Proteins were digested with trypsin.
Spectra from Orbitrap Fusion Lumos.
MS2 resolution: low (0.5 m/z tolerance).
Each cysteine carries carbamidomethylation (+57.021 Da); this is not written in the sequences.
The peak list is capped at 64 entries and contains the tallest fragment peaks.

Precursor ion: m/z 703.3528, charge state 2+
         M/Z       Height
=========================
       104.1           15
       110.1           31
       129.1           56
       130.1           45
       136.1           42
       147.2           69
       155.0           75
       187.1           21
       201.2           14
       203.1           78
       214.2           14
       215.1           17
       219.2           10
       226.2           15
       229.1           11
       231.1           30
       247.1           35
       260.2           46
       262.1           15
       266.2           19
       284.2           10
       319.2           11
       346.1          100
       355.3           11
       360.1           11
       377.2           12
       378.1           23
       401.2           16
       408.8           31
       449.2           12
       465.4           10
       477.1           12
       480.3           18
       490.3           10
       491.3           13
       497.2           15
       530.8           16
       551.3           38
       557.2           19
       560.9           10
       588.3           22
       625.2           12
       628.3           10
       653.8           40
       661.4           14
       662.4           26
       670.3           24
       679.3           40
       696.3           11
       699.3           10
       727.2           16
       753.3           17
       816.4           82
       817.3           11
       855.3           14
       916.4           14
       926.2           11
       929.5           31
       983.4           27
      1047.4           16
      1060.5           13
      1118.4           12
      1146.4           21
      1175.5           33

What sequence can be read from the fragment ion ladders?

The neutral mass calculated from the precursor m/z 703.3528 and charge 2+ is 1404.691 Da.

y ladder (C-terminus first), start = water + proton (19.018):
y1 147.2: +128.2 = K/Q
y2 260.2: +113.0 = L/I
y4 480.3: +220.1 = a gap that fits G + Y (order open)
y5 551.3: +71.0 = A
y6 679.3: +128.0 = K/Q
y7 816.4: +137.1 = H
y8 929.5: +113.1 = L/I
y9 1060.5: +131.0 = M
y10 1175.5: +115.0 = D
Going from the last y ion to the whole peptide (MH+): 230.2 = a gap that fits D + D, or E + T, or M + V (order open)

The b ladder begins at 1.007 (a proton) and is read from the N-terminus:
b2 231.1: +230.1 = a gap that fits D + D, or E + T, or M + V (order open)
b3 346.1: +115.0 = D
b4 477.1: +131.0 = M
b6 727.2: +250.1 = a gap that fits H + L/I, or S + Y (order open)
b7 855.3: +128.1 = K/Q
b ion 983.4: +128.1 = a gap that fits K/Q, or A + G (order open)
b ion 1146.4: +163.0 = Y
From the final b ion to the full peptide (MH+, water subtracted): 241.3 = a gap that fits K/Q + L/I (order open)

Between the cleavages of b 983.4 and y 480.3, by the precursor mass: 57.0 = G

These steps get as far as [230.1 Da]DMLH(K/Q)AGYL(K/Q), leaving the gaps open. L is written for L/I.

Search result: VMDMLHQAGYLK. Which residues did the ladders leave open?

230.1 = VM (calculated 230.109)
Calculated mass 1404.689 Da; observed 1404.691 Da.

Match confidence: confident, 99%
Fragment matches: 147.2: y1, 260.2: y2, 480.3: y4, 551.3: y5, 679.3: y6, 816.4: y7, 408.8: y7^2, 929.5: y8, 465.4: y8^2, 1060.5: y9, 530.8: y9^2, 1175.5: y10, 588.3: y10^2, 653.8: y11^2, 231.1: b2, 346.1: b3, 477.1: b4, 727.2: b6, 855.3: b7, 983.4: b9, 1146.4: b10, 129.1: y1-H2O, 661.4: y6-H2O, 203.1: a2, 449.2: a4, 699.3: a6, 104.1: M immonium, 110.1: H immonium, 136.1: Y immonium, 817.3: y7 iso1